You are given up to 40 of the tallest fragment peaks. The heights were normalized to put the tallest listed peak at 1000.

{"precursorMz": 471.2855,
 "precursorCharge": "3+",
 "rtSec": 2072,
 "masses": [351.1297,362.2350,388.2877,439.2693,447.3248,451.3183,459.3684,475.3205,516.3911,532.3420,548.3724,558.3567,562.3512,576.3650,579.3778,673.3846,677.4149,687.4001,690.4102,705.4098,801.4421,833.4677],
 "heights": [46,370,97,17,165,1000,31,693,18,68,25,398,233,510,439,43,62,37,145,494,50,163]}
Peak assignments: y1 +K(+304.21) (451.3183), y2 +Q (579.3778), b1 +(+304.21)-G (362.2350), b2 +I (475.3205), b3 +T (576.3650), b4 +E (705.4098), b5 +Q (833.4677), y2-NH3 (562.3512), y3-NH3 (690.4102), b3-H2O (558.3567), b4-H2O (687.4001), a2 (447.3248), a3 (548.3724), a4 (677.4149)
Top hit: (+304.21)-GITEQQK(+304.21)
Reliability: very strong, 99%
Molecular formula: C49[13C]14H108N12[15N]4O19; Monoisotopic mass: 1410.8328 Da; Mass error: +1.3 ppm; Explained intensity: 93%; Bonds covered: 6 of 6; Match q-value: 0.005; Taxon: Homo sapiens; Residues whose order the peaks leave open: none

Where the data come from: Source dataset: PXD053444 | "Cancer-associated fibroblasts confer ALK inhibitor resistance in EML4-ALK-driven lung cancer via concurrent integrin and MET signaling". Biological source: Homo sapiens. Sample details: run type: fraction series; extract: whole proteome (no phospho-enrichment); tmt channels: vehicle (DMSO) or ALK inhibitor (AL1), monoculture or coculture with fibroblasts, 4 replicates each; fraction: 14. The protein sample was treated with trypsin for digestion. Source instrument: Q Exactive.